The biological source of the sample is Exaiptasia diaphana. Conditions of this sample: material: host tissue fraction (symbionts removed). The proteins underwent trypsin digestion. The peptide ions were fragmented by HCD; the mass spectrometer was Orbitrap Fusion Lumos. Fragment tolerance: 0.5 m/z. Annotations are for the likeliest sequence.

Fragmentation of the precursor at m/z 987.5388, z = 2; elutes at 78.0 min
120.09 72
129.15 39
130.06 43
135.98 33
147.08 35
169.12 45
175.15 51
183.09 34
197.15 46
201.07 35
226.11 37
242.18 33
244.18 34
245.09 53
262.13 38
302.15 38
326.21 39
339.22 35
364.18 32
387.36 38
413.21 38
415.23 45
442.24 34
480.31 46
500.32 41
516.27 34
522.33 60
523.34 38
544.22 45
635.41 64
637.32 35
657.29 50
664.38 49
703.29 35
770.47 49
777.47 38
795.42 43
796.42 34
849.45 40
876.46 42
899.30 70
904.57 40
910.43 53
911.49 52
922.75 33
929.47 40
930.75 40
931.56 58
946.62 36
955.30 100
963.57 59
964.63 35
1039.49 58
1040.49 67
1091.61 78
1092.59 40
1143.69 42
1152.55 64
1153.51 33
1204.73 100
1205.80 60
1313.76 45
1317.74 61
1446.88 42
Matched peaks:
175.15  y1
387.36  y3
635.41  y5
849.45  y7
963.57  y8
1091.61  y9
1204.73  y10
1317.74  y11
1446.88  y12
415.23  b4
657.29  b6
770.47  b7
183.09  a2
120.09  F immonium
964.63  y8 M+1
1092.59  y9 M+1
1205.80  y10 M+1
Peptide: IPM[Oxidation]GLEILQNVDTFVIR
Reliability: secure, 99%
Not ruled out: none in contention
Formula: C89H148N22O26S
Mass error: -1.3 ppm
Bonds covered: 10 of 16
Protein's organism: Exaiptasia diaphana
Neutral mass: 1973.063 Da